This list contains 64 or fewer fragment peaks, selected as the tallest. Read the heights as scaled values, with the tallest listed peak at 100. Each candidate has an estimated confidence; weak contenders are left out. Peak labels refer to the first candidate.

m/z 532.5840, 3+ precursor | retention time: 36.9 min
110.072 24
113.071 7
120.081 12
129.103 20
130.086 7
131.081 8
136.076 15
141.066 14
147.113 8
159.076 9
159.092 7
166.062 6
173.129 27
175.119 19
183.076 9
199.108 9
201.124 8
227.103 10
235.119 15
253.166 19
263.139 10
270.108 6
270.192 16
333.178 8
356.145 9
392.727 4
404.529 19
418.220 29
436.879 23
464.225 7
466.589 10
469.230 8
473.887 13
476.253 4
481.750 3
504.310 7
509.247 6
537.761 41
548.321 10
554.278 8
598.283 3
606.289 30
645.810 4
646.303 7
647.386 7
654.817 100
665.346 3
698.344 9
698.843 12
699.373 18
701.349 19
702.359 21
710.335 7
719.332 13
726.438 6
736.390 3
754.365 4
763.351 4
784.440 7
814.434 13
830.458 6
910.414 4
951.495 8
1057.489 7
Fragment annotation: imm(H) 110.072; imm(F) 120.081; a2 131.081; imm(Y) 136.076; b2-H2O 141.066; b2 159.076; y1 175.119; int(EP-CO) 199.108; int(EP) 227.103; int(PH) 235.119; b3-H2O 270.108; y5++ 333.178; y10+++ 436.879; y7++ 464.225; y4 509.247; y8++ 537.761; y9++ 606.289; y10-H2O++ 645.810; y10-NH3++ 646.303; y10++ 654.817; y5 665.346; y11-H2O++ 710.335; y11++ 719.332; y6-NH3 763.351; y7-NH3 910.414; y8-NH3 1057.489
Call: GTEPHFFDRNYGR
Match probability: 99%
Other contenders: none in contention
Mods: none
Elemental formula: C71H98N22O21
Theoretical neutral mass: 1594.7277 Da
Error: +1.6 ppm
Intensity explained: 50%
From protein: Heparan sulfate glucosamine 3-O-sulfotransferase 2 (HS3ST2, Q9Y278)
Location: 144-156
Taxon: Homo sapiens
Residues the ladder does not order: G1-T2, F7-D8, N10-G12

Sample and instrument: Organism: Homo sapiens. Note that fragmentation was by HCD.